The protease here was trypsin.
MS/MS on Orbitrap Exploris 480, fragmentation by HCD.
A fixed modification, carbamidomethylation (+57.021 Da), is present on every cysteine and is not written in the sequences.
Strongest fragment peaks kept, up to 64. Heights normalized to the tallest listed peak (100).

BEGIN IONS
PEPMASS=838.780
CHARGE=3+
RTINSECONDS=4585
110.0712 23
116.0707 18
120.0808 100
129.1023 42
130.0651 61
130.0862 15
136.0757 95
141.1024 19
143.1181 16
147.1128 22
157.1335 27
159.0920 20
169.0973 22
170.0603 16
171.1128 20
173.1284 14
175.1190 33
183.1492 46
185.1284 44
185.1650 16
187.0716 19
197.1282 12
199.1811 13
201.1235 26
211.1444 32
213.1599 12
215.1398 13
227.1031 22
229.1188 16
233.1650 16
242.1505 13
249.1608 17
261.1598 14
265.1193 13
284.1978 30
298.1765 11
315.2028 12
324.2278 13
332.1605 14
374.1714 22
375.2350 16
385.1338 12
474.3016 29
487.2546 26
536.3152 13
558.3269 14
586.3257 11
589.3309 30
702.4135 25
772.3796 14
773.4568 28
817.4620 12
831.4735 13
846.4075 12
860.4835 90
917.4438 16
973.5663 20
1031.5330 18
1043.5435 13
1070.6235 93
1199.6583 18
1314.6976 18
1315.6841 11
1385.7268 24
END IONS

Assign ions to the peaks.
175.1190 -> y1, 375.2350 -> y3, 474.3016 -> y4, 589.3309 -> y5, 702.4135 -> y6, 773.4568 -> y7, 860.4835 -> y8, 973.5663 -> y9, 1070.6235 -> y10, 1199.6583 -> y11, 1314.6976 -> y12, 1385.7268 -> y13, 185.1284 -> b2, 284.1978 -> b3, 917.4438 -> b8, 157.1335 -> a2, 143.1181 -> VA-CO internal, 171.1128 -> VA internal, 173.1284 -> IS-CO internal, 183.1492 -> PI-CO internal, 185.1650 -> LV-CO internal, 187.0716 -> AD internal, 201.1235 -> IS internal, 211.1444 -> PI internal, 213.1599 -> LV internal, 227.1031 -> EP internal, 229.1188 -> LD internal, 233.1650 -> FI-CO internal, 261.1598 -> FI internal, 298.1765 -> PIS internal, 374.1714 -> PEF internal, 487.2546 -> PEFI internal, 586.3257 -> PEFIV internal, 120.0808 -> F immonium

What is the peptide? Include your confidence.
ALVMEPEFIVADEPISALDVSIR
Chance of being right: 99%

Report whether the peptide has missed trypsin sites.
Zero missed sites.